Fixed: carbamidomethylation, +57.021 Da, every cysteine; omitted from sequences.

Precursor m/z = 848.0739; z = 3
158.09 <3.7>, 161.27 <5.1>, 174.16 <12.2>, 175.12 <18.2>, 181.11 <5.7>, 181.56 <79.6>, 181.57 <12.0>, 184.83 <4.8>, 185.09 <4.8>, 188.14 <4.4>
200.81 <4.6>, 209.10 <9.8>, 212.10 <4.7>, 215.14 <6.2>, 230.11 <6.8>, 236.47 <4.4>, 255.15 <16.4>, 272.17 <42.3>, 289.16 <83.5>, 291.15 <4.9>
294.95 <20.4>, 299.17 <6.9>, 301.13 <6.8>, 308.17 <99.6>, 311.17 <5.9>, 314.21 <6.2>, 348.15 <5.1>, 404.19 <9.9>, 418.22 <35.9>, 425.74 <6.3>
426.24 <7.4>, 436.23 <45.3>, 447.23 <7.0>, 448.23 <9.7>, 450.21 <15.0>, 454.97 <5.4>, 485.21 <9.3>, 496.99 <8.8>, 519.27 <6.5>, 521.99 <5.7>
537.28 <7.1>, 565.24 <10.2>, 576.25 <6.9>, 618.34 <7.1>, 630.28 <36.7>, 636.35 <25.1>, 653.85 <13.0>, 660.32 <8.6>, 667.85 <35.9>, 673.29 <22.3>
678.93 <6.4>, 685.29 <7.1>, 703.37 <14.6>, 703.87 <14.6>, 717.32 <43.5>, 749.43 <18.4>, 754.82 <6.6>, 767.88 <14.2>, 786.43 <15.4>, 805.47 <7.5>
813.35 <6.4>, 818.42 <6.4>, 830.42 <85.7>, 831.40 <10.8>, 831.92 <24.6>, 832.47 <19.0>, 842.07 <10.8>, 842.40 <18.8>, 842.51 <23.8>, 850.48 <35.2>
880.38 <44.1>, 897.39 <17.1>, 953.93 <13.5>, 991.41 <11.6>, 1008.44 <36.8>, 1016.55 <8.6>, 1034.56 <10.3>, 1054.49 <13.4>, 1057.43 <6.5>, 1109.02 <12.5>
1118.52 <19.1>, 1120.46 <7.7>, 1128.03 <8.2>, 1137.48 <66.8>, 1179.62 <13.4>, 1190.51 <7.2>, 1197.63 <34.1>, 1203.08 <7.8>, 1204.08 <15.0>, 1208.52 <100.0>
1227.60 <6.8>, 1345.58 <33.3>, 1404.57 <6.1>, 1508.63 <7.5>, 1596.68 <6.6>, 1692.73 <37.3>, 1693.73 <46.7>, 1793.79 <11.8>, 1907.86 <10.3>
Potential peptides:
- HK[Acetyl]QTVLTPSYHAEQYSPEDNR | 99%
Formula: C110H164N32O38; Calculated mass: 2541.1884 Da; Mass error: +4.5 ppm; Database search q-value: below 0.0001; From protein: Glutamine-dependent NAD(+) synthetase (QNS1, P38795); Taxon: Saccharomyces cerevisiae; Measured neutral mass: 2541.200 Da
Fragment assignments:
y1-NH3 158.09
y1 175.12
internal-HA-CO 181.11
internal-PS 185.09
internal-HA 209.10
internal-QT-H2O 212.10
internal-LT 215.14
internal-QT 230.11
y2 289.16
b2-NH3 291.15
internal-K[Acetyl]Q 299.17
internal-YH 301.13
b2 308.17
internal-TVL 314.21
internal-PSY 348.15
y3 404.19
b3-H2O 418.22
b7^2 425.74
b3 436.23
internal-PSYH 485.21
b4-H2O 519.27
b4 537.28
b5-H2O 618.34
y5 630.28
b5 636.35
b11^2 667.85
y11^2 673.29
internal-PSYHAE 685.29
b12^2 703.37
b12^2 iso1 703.87
y6 717.32
b6 749.43
y12^2 754.82
b13^2 767.88
b14^2 831.92
b7-H2O 832.47
parent-H2O^3 842.07
parent-NH3^3 842.40
b7 850.48
y7 880.38
y15^2 897.39
y16^2 953.93
y8-NH3 991.41
y8 1008.44
b9-H2O 1016.55
b9 1034.56
y19-H2O^2 1109.02
b19-H2O^2 1118.52
y9-NH3 1120.46
y9 1137.48
b10-H2O 1179.62
y10-H2O 1190.51
b10 1197.63
y20^2 1203.08
y10 1208.52
y11 1345.58
y12 1508.63
y14 1692.73
y14 iso1 1693.73
y15 1793.79

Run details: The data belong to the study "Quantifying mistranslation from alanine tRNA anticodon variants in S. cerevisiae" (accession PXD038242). Sample from Saccharomyces cerevisiae. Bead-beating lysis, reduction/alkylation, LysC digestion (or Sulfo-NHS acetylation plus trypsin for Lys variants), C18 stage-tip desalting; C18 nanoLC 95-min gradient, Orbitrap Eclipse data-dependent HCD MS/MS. The sample: material: cells; medium: medium lacking leucine and uracil. The proteins had been digested by trypsin. Instrument used: Orbitrap Eclipse. Fragmentation used: HCD.